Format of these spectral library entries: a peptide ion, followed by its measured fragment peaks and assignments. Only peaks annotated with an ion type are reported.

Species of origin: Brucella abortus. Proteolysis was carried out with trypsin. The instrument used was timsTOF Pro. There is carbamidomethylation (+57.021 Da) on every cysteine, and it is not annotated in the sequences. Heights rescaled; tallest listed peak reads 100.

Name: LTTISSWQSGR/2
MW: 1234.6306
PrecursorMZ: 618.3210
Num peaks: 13
298.176 11 b3-H2O
316.191 4 b3
319.174 11 y3
447.230 17 y4
511.255 6 y9++
516.312 3 b5
633.310 27 y5
720.342 51 y6
807.375 100 y7
920.462 7 y8
1003.492 27 y9-H2O
1021.503 48 y9
1122.555 21 y10
Est. probability: 99%

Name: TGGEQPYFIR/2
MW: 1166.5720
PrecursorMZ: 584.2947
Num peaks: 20
216.100 5 b3
258.110 6 internal EQ
327.131 9 b4-H2O
345.143 12 b4
408.192 4 internal PYF
435.276 7 y3
473.199 6 b5
496.749 5 y8-NH3++
521.273 3 internal PYFI
524.766 3 y9-H2O++
570.252 6 b6
575.288 5 parent-H2O++
598.333 16 y4
695.388 100 y5
806.418 12 y6-NH3
823.445 36 y6
934.472 3 y7-H2O
952.486 3 y7
953.494 3 y7 isotope
1009.516 12 y8
Est. probability: 99%

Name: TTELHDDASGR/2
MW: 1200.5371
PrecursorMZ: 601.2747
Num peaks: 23
302.101 2 internal DDA
314.134 4 b3-H2O
379.169 2 y7++
390.208 4 y4
406.681 2 b7++
435.705 2 y8++
436.211 2 y8++ isotope
491.713 1 y9-NH3++
500.229 2 y9++
550.754 4 y10++
554.292 5 a5
582.293 1 b5
592.274 7 parent-H2O++
592.764 3 parent-NH3++
620.260 17 y6
697.317 2 b6
757.320 8 y7
812.340 4 b7
870.414 2 y8
883.369 3 b8
981.438 5 y9-H2O
999.468 3 y9
1201.548 100 parent
Est. probability: 99%

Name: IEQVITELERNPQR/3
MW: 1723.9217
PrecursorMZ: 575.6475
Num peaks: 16
243.139 5 b2
371.198 2 b3
400.231 2 y3
442.266 8 internal QVIT
452.248 4 b4-H2O
456.754 3 y7++
514.267 2 y4
521.269 6 y8++
571.804 11 y9++
667.379 2 b6-NH3
782.385 3 y6-NH3
806.425 11 y13++
1255.682 50 y10
1354.749 28 y11
1465.776 22 y12-NH3
1482.804 100 y12
Est. probability: 99%

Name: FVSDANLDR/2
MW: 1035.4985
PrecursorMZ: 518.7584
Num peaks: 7
436.707 3 y8-NH3++
500.253 6 y4-NH3
588.314 20 y5
703.334 4 y6
790.368 100 y7
872.418 3 y8-NH3
889.428 8 y8
Est. probability: 98%